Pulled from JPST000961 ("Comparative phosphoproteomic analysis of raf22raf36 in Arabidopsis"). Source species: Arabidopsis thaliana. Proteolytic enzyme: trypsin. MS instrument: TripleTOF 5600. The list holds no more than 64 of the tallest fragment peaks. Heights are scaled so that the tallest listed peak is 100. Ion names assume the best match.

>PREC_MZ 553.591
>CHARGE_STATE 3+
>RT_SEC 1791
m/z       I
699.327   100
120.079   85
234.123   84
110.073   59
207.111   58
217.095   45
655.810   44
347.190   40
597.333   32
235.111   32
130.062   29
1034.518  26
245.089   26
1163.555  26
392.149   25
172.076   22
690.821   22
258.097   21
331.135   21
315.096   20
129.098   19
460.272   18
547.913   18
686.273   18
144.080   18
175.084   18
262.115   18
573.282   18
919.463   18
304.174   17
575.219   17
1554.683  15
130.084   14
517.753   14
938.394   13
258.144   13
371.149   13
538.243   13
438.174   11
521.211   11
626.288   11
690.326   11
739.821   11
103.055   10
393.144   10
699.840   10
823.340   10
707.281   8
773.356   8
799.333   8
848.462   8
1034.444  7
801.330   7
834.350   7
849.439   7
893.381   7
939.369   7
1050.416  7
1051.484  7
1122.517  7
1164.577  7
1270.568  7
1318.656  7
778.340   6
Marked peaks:
Imm-H	110.073
Imm-F	120.079
y1-NH3	130.084
a2	234.123
b2-NH3	245.089
y2-H2O	258.144
b2	262.115
b3-H2O	331.135
y3	347.190
int(DANH)	438.174
y4	460.272
y9++	517.753
precursor-NH3+++	547.913
y5	597.333
y11++	655.810
y12-H2O++	690.326
y12-NH3++	690.821
y12++	699.327
y8	919.463
y9	1034.518
y10	1163.555
Suggested sequence: NFSFEDANHHIAEK
ID confidence: 99%
Mods: none | Elemental formula: C73H103N21O24 | Explained intensity: 53% | Bonds covered: 8 of 13 | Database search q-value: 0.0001 | From protein: NADH dehydrogenase [ubiquinone] 1 alpha subcomplex subunit 9, mitochondrial (At2g20360, Q9SK66) | Observed mass: 1657.751 Da